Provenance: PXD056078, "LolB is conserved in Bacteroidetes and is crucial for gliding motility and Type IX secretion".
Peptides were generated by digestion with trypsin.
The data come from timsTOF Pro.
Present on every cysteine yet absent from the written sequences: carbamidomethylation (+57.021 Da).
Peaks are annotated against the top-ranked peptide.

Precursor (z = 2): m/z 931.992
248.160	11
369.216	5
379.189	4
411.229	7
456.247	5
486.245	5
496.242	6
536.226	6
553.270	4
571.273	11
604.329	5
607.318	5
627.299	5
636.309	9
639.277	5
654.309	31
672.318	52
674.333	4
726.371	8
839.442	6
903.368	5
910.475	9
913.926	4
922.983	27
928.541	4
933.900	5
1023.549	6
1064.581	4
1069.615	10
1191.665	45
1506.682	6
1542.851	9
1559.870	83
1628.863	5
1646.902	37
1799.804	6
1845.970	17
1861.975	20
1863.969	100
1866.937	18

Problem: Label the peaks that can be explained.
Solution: 1559.870 (y15) | 672.318 (b7) | 1191.665 (y11) | 1646.902 (y16) | 654.309 (b7-H2O) | 922.983 (parent-H2O++) | 248.160 (y2) | 571.273 (b6) | 910.475 (y8) | 1542.851 (y15-NH3) | 726.371 (y6) | 411.229 (y3) | 839.442 (y7) | 496.242 (b5-H2O) | 1628.863 (y16-H2O) | 369.216 (internal PLGT) | 627.299 (y5) | 553.270 (b6-H2O)

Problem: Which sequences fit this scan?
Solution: SESPLGTPALALVDTYTK
Certainty: 99%
Not ruled out: nothing close

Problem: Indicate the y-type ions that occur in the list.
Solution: y2, y3, y5, y6, y7, y8, y11, y15 and y16.

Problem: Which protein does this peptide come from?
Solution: SusC-like TonB-dependent receptor (Fjoh_0403, A5FMY7), residues 699 to 716.

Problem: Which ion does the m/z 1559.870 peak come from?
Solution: The annotation at m/z 1559.870 is y15, which stands for the last 15 residues (PLGTPALALVDTYTK), charge 1+.